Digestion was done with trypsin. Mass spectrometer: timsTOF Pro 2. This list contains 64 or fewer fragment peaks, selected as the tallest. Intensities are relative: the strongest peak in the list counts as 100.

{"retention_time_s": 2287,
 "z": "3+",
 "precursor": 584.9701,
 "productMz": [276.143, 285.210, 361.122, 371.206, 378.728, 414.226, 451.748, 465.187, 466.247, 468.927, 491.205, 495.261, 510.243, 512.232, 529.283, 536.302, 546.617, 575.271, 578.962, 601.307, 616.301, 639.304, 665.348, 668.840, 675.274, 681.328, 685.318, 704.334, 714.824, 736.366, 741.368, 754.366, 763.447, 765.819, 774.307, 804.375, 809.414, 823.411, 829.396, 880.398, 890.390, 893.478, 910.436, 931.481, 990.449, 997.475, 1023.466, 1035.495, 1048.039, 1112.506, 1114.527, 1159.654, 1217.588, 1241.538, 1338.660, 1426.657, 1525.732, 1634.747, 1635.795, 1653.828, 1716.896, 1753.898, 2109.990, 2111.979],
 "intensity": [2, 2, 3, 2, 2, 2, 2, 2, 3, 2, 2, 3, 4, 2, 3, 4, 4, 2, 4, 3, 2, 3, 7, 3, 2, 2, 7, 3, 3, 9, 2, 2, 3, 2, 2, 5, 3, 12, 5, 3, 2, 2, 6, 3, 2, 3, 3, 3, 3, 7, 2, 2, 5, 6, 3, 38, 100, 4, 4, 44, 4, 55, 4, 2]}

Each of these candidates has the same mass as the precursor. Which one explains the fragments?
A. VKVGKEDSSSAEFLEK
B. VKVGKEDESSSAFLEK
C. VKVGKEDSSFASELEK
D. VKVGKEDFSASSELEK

Answer: A (VKVGKEDSSSAEFLEK).

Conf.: 0.99
Fragment assignments: 536.302 (y4) | 665.348 (y5) | 736.366 (y6) | 823.411 (y7) | 910.436 (y8) | 997.475 (y9) | 1112.506 (y10) | 1241.538 (y11) | 685.318 (y12²⁺) | 1426.657 (y13) | 1525.732 (y14) | 1653.828 (y15) | 1217.588 (b12) | 754.366 (y14-H2O²⁺) | 1635.795 (y15-H2O) | 578.962 (prec-H2O³⁺)